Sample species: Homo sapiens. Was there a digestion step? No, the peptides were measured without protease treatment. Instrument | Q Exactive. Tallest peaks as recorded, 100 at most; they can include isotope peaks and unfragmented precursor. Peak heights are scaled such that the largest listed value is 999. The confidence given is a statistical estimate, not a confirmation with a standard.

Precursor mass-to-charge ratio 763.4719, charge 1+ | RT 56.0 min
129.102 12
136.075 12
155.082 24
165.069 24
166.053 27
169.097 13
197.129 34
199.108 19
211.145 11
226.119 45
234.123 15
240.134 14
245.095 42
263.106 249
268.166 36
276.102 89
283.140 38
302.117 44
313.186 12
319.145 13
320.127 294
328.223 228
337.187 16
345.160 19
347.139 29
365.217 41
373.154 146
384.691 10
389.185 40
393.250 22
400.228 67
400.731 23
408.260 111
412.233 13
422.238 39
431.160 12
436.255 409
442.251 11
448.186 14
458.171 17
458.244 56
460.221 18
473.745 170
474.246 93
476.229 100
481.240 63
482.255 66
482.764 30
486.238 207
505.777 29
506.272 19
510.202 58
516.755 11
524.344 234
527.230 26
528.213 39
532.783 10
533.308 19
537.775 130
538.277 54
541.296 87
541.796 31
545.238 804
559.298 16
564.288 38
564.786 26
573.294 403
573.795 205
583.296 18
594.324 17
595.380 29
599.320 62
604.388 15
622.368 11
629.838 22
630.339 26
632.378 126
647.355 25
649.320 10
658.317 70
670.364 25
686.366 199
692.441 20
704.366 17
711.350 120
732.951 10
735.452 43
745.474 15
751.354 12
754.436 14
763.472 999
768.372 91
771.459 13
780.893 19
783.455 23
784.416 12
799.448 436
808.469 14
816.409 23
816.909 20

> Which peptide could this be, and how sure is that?
APAPVPVL
P(correct): 99%

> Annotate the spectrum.
169.097 b2, 240.134 b3, 328.223 y3, 337.187 b4, 408.260 a5, 436.255 b5, 524.344 y5, 533.308 b6, 595.380 y6, 632.378 b7, 692.441 y7, 763.472 p

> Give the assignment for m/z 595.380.
The m/z 595.380 peak is y6, meaning the last 6 residues (APVPVL), charge 1+.

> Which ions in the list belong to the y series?
y3, y5, y6 and y7.